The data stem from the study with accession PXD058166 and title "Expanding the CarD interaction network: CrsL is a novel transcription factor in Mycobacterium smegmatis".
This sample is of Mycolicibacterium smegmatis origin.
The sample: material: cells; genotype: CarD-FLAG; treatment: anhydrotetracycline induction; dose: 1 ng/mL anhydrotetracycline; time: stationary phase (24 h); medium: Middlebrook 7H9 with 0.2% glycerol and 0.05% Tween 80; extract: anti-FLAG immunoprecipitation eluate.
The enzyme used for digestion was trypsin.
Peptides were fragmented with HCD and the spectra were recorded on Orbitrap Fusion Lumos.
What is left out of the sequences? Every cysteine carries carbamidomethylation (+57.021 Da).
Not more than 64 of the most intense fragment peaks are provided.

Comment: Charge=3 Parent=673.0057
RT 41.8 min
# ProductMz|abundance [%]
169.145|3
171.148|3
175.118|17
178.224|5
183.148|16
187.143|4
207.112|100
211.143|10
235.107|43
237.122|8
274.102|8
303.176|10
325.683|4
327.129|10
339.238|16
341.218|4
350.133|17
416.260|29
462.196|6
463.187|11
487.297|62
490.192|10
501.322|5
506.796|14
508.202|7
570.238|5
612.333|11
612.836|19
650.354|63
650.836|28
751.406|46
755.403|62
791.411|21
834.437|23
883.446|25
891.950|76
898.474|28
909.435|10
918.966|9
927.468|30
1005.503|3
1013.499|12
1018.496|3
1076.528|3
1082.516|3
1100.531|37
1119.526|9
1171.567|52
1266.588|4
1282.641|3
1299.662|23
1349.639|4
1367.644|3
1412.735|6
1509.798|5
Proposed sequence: YADGTPIKASDFTYAIQR
Reliability: almost certain
Modifications: none | Precursor mass error: +0.0 ppm | Matched intensity: 81% | Bond coverage: 16 of 17 | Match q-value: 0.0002 | Source protein: Extracellular solute-binding protein, family protein 5, putative (MSMEG_0643, A0QQ65) | Precursor neutral mass: 2015.995 Da
Peak identities: y1 at 175.118, internal-PI-CO at 183.148, a2 at 207.112, internal-PI at 211.143, b2 at 235.107, internal-DGT at 274.102, y2 at 303.176, y5++ at 325.683, internal-PIK at 339.238, b3 at 350.133, y3 at 416.260, y4 at 487.297, b5-H2O at 490.192, b5 at 508.202, internal-PIKASD at 612.333, y5 at 650.354, y6 at 751.406, y13++ at 755.403, y15++ at 834.437, y16++ at 891.950, y7 at 898.474, y17++ at 927.468, y8 at 1013.499, y9-H2O at 1082.516, y9 at 1100.531, b11 at 1119.526, y10 at 1171.567, b12 at 1266.588, y11-NH3 at 1282.641, y11 at 1299.662, b13-H2O at 1349.639, b13 at 1367.644, y12 at 1412.735, y13 at 1509.798